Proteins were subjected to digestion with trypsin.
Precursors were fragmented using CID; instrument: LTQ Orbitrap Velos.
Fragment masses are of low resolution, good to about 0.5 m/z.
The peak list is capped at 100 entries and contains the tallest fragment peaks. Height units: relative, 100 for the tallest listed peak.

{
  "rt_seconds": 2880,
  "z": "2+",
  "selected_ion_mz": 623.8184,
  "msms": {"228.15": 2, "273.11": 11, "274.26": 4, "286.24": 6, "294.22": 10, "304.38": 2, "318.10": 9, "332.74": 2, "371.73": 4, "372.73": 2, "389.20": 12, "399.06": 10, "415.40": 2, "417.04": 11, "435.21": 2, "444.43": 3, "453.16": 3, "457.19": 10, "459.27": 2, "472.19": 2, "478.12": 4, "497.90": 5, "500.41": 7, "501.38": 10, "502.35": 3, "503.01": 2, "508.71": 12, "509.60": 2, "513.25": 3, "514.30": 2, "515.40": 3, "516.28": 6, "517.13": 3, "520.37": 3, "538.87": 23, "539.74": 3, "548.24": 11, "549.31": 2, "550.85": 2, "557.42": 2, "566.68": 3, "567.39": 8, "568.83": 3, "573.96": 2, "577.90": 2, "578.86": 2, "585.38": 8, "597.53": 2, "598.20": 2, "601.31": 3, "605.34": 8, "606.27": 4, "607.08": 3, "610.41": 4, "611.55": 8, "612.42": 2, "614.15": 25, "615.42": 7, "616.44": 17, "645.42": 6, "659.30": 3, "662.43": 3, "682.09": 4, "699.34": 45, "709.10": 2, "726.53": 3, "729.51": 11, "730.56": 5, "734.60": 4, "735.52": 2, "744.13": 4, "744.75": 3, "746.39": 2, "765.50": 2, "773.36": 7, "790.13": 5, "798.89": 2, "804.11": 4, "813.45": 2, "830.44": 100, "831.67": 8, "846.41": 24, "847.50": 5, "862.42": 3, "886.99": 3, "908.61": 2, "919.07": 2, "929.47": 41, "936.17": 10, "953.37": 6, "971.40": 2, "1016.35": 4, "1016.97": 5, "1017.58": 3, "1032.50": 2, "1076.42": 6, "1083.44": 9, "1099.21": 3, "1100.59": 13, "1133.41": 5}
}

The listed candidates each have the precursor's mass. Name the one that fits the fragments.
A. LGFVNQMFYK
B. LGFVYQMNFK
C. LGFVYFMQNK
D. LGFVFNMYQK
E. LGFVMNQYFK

E, namely LGFVMNQYFK. Count of matched b and y ions: 13 for A, 12 for B, 12 for C, 11 for D and 18 for E.

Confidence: very high
Marked peaks: 294.22 is y2, 318.10 is b3, 389.20 is a4, 399.06 is b4-H2O, 417.04 is b4, 457.19 is y3, 538.87 is y8²⁺, 548.24 is b5, 549.31 is b5+i, 585.38 is y4, 662.43 is b6, 699.34 is y5, 773.36 is b7-NH3, 830.44 is y6, 929.47 is y7, 953.37 is b8, 1083.44 is b9-NH3, 1100.59 is b9